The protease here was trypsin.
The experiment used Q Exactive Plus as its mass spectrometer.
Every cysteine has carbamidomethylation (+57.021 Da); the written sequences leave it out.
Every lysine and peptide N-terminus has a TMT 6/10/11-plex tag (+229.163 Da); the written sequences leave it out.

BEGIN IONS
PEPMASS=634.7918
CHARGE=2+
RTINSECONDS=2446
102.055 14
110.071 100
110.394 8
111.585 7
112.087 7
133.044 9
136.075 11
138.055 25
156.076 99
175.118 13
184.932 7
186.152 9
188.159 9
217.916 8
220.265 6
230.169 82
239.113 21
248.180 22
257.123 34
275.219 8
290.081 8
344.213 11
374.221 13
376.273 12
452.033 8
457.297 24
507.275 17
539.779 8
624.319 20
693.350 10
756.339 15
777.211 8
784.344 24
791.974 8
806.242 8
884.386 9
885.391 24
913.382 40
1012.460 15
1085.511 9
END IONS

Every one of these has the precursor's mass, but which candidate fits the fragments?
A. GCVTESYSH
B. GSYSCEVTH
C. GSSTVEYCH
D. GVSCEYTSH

B fits best. How many b and y ions match? 1 for A, 7 for B, 2 for C and 1 for D.

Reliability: 99%
Peak identities: 102.055 is E immonium, 110.071 is H immonium, 133.044 is C(cam) immonium, 136.075 is Y immonium, 156.076 is y1, 230.169 is intact tag, 239.113 is y2-H2O, 257.123 is y2, 290.081 is internal-CE, 374.221 is b2, 624.319 is b4, 784.344 is b5, 885.391 is a6, 913.382 is b6, 1012.460 is b7